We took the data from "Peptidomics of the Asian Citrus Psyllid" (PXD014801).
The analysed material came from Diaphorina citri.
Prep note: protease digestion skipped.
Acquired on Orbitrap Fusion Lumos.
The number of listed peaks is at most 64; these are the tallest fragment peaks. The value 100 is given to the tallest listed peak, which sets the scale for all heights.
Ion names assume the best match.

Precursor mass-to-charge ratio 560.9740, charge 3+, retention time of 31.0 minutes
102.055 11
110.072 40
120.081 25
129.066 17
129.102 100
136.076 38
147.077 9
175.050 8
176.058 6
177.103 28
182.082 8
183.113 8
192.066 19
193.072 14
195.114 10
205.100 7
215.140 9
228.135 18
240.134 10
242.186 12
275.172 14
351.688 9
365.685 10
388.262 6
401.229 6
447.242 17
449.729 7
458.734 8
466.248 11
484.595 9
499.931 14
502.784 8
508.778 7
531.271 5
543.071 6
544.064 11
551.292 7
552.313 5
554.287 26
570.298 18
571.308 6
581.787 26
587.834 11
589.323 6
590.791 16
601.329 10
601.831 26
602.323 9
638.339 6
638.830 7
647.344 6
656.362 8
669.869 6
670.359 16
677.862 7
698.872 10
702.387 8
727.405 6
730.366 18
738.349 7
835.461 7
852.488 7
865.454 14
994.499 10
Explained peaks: 147.077 (y1 +E-(amid)), 275.172 (y2 +K), 388.262 (y3 +L), 852.488 (y7), 677.862 (y11^2), 727.405 (y12^2 +V), 228.135 (b2 +LN), 730.366 (b6), 365.685 (b6^2), 458.734 (b8^2 +VS), 590.791 (b10^2 +YT), 647.344 (b11^2 +L), 129.066 (y1-18), 835.461 (y7-17), 447.242 (b4-17), 449.729 (b8-18^2), 531.271 (b9-18^2), 581.787 (b10-18^2), 638.339 (b11-18^2), 638.830 (b11-17^2), 102.055 (imm. E), 110.072 (imm. H), 136.076 (imm. Y)
Peptide matches:
1) LNVHEHVSYTLLKE-(amid), probability 0.99
PTMs: amidation on the C-terminus
Explained intensity: 36%
Protein: Succinate--CoA ligase [ADP-forming] subunit beta, mitochondrial (LOC103507361, A0A1S3CXT8)
Protein's organism: Diaphorina citri
Measured neutral mass: 1679.900 Da